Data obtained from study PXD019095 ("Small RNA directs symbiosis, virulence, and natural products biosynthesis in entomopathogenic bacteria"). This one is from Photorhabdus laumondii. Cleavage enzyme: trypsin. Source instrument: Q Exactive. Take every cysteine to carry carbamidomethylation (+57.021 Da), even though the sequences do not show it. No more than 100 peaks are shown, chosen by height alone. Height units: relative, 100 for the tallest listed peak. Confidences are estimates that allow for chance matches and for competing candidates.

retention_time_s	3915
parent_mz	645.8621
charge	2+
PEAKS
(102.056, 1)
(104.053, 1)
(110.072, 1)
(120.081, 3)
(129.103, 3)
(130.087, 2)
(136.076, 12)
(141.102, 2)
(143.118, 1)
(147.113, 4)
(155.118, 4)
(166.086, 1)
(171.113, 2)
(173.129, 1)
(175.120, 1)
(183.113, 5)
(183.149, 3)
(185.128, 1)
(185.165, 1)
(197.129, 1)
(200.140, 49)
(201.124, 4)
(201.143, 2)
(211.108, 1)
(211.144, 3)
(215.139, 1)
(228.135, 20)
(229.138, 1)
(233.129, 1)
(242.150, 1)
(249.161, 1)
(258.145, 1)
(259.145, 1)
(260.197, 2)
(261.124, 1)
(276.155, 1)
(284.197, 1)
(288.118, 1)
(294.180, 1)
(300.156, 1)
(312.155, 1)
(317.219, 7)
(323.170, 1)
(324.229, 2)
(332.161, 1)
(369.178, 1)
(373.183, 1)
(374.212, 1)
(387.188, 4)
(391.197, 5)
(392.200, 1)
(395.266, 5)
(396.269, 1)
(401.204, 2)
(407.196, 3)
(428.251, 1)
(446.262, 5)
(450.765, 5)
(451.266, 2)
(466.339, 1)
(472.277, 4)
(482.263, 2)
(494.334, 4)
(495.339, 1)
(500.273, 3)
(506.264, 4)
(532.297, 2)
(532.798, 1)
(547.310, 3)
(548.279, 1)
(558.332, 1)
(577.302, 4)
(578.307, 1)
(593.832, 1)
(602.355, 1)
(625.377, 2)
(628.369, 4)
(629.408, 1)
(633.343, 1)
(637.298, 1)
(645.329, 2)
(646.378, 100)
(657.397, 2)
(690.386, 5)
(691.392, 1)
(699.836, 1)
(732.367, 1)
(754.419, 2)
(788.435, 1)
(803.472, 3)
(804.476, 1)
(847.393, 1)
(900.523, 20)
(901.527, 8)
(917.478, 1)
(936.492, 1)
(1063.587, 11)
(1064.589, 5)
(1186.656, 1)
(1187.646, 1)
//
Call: NIYPLLAVMEK [99%]
Elemental formula: C60H99N13O16S
Calculated monoisotopic mass: 1289.7053 Da
Mass error: +3.3 ppm
Share of listed intensity explained: 53%
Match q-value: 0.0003
Source protein: Dihydroorotase (pyrC, Q7N5W0)
Protein positions: 122-132
Protein's organism: Photorhabdus laumondii
Interpreted peaks: imm E 102.056, imm M 104.053, y_1-H2O 129.103, y_1-NH3 130.087, imm Y 136.076, internal AV-CO 143.118, y_1 147.113, internal AV 171.113, internal PL-CO 183.149, internal LA 185.128, a_2 200.140, a_2+i 201.143, b_2-NH3 211.108, internal PL 211.144, b_2 228.135, b_2+i 229.138, internal YP-CO 233.129, y_2-H2O 258.145, internal YP 261.124, y_2 276.155, internal LAV 284.197, internal PLL 324.229, b_3-H2O 373.183, internal IYP 374.212, b_3 391.197, b_3+i 392.200, internal PLLA 395.266, internal PLLA+i 396.269, y_3 407.196, y_8^2 450.765, y_8^2+i 451.266, internal PLLAV 494.334, internal PLLAV+i 495.339, y_4 506.264, y_9^2 532.297, y_9^2+i 532.798, y_5 577.302, y_5+i 578.307, internal PLLAVM 625.377, y_6 690.386, y_6+i 691.392, y_7 803.472, y_7+i 804.476, y_8 900.523, y_8+i 901.527, y_9 1063.587, y_9+i 1064.589